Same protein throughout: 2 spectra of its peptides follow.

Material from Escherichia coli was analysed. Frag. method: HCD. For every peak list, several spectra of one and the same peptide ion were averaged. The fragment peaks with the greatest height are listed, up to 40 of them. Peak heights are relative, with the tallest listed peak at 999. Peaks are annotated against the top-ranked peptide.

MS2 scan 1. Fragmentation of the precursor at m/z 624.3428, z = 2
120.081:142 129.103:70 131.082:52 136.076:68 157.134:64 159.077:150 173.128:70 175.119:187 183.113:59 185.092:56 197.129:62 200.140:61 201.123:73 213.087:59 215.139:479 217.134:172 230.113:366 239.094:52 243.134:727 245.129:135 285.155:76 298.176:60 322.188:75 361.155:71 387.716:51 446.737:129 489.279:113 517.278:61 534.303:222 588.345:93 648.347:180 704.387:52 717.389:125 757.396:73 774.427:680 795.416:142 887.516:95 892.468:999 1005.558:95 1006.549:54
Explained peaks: 120.081 immonium F | 136.076 immonium Y | 175.119 y1 | 197.129 int(PV) | 215.139 a2 | 217.134 int(PF-CO) | 243.134 b2 | 245.129 int(PF) | 446.737 y7²⁺ | 517.278 y4-NH3 | 534.303 y4 | 648.347 y5 | 795.416 y6 | 892.468 y7 | 1005.558 y8 | 1006.549 y8 13C
Best match: LEIPFNPVYR 0.99

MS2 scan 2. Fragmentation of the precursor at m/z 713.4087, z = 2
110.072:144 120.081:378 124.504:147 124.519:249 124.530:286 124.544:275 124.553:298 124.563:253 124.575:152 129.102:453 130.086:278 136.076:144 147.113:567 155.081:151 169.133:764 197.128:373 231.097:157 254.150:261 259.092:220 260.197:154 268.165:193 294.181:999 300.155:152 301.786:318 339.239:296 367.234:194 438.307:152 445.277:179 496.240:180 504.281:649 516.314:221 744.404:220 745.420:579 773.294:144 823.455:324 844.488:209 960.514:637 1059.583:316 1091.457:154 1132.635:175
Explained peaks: 110.072 immonium H | 120.081 immonium F | 129.102 y1-H2O | 130.086 y1-NH3 | 147.113 y1 | 254.150 int(GPV) | 268.165 b3 | 294.181 y2 | 339.239 a4 | 367.234 b4 | 496.240 y4 | 823.455 y7 | 960.514 y8 | 1059.583 y9 | 1132.635 b11
Best match: LGPVVHTLLSDFK 0.99

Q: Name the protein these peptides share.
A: Esterase FrsA (frsA, P04335).

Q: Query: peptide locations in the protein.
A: LGPVVHTLLSDFK (296-308), LEIPFNPVYR (387-396).

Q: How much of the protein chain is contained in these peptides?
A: Residue count: 23 covered of 414 total (6%).